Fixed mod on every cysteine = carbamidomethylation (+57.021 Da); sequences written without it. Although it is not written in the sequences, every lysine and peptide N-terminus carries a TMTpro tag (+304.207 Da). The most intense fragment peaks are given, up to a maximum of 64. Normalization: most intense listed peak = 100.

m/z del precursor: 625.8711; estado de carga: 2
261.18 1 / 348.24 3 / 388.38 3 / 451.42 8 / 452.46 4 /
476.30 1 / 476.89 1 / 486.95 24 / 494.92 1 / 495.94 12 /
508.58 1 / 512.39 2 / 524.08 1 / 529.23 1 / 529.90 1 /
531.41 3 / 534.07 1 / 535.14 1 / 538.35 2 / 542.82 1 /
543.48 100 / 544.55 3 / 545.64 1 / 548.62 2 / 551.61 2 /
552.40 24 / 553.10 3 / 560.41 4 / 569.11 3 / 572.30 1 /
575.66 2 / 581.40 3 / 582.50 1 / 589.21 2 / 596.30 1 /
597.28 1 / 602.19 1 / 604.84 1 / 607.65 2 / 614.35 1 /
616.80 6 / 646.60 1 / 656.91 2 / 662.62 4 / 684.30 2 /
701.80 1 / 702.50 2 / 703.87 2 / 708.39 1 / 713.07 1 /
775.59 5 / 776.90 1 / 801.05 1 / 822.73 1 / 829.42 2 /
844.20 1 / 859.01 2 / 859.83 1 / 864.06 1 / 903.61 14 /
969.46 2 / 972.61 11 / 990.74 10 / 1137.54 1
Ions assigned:
| m/z | ion |
|---|---|
| 348.24 | y3 +SLE |
| 531.41 | b2 +LL |
| 662.62 | b3 +M |
| 775.59 | b4 +L |
| 903.61 | b5 +Q |
| 990.74 | b6 +S |
| 972.61 | b6-H2O |
Candidates:
- LLMLQSLE | 99%
Modifications: only the fixed ones; Elemental formula: C50[13C]7H100N10[15N]2O16S; Monoisotopic mass: 1249.7277 Da; Bond coverage: 5 of 7; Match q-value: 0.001; Source protein: AP-2 complex subunit sigma (Ap2s1, P62743); Taxon: Mus musculus; Neutral mass: 1249.728 Da; Cleavage: one end was not made by the enzyme; Order taken from the database: L1-L2, L7-E8

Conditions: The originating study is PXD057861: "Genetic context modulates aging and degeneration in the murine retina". Derived from Mus musculus. Sample details: material: retina; mixed conditions: nine mouse strains at 4, 12 and 18 months, both sexes, plus pooled carrier channel. Proteins were digested with trypsin. Instrument: Orbitrap Eclipse; fragmentation: CID. The fragment scans are low resolution (about ±0.5 m/z).